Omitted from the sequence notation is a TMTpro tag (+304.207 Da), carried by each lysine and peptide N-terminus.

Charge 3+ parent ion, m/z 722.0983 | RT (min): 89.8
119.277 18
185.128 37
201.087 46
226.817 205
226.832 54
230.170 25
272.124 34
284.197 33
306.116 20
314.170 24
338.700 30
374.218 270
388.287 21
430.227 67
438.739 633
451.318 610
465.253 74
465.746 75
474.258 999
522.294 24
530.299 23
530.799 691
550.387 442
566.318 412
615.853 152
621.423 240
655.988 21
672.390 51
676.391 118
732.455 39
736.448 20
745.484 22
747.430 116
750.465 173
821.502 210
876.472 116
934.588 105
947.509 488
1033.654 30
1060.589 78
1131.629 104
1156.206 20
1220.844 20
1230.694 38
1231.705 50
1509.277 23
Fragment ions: 451.318 y1 +K; 550.387 y2 +V; 621.423 y3 +A; 750.465 y4 +E; 821.502 y5 +A; 934.588 y6 +I; 1033.654 y7 +V; 676.391 b4; 747.430 b5 +A; 876.472 b6 +E; 947.509 b7 +A; 1060.589 b8 +L; 1131.629 b9 +A; 1230.694 b10 +V; 732.455 y4-H2O; 185.128 AL internal; 201.087 AE internal; 272.124 AEA internal; 284.197 LAV internal; 314.170 EAL internal; 1231.705 b10 isotope
Call: LGSNAEALAVIAEAVK
Confidence: secure
Other possibilities: none found
Modifications: only the fixed ones | Chemical formula: C84[13C]14H168N20[15N]4O29 | Precursor error: -1.4 ppm | Matched intensity: 44% | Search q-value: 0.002 | Specificity: one end was not made by the enzyme

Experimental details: enzyme=trypsin. The measurements were made on Orbitrap Fusion Lumos.